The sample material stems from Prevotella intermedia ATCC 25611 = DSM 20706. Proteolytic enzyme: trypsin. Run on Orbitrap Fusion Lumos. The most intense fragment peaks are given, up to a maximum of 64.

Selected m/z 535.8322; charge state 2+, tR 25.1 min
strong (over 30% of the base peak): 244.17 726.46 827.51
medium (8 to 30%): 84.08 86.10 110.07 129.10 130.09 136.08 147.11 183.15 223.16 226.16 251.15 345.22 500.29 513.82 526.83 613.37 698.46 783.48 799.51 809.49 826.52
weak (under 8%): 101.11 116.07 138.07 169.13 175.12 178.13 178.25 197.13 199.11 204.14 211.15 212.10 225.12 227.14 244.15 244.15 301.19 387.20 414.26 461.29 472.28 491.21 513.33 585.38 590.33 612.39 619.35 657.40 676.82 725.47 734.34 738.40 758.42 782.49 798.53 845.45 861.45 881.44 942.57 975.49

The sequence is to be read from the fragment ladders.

The precursor at m/z 535.8322, charge 2+, has a neutral mass of 1069.650 Da.

y series, read from the C-terminus, starting from water plus a proton (19.018):
y1 147.11: +128.09 = K
y2 244.17: +97.06 = P
y3 345.22: +101.05 = T
How far from the last y ion to MH+? 725.44 = a gap, left open

b series, N-terminal residue first, counted from a proton (1.007):
b? 387.20: +386.19 = a gap, left open
b? 500.29: +113.09 = L/I
b? 613.37: +113.08 = L/I
b? 726.46: +113.09 = L/I
b? 827.51: +101.05 = T
Last b ion to MH+ minus water: 225.14 = possibly K + P (order not shown)

From these steps alone: (386.19 Da)LLLTPK. Any L could be I.

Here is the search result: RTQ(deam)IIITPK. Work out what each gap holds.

386.19 = RTQ(deam) (calculated 386.191)
Peptide mass: 1069.650 Da (calculated).

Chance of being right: 98%
Ions assigned: y1 (147.11); y2 (244.17); y3 (345.22); b3 (387.20); b4 (500.29); b5 (613.37); b6 (726.46); b7 (827.51); b7++ (414.26); y1-H2O (129.10); y1-NH3 (130.09); y2-H2O (226.16); y2-NH3 (227.14); b7-H2O (809.49); a5 (585.38); a6 (698.46); a7 (799.51); precursor-H2O++ (526.83); int TP (199.11); immonium K-NH3 (84.08); immonium L/I (86.10); immonium K (101.11)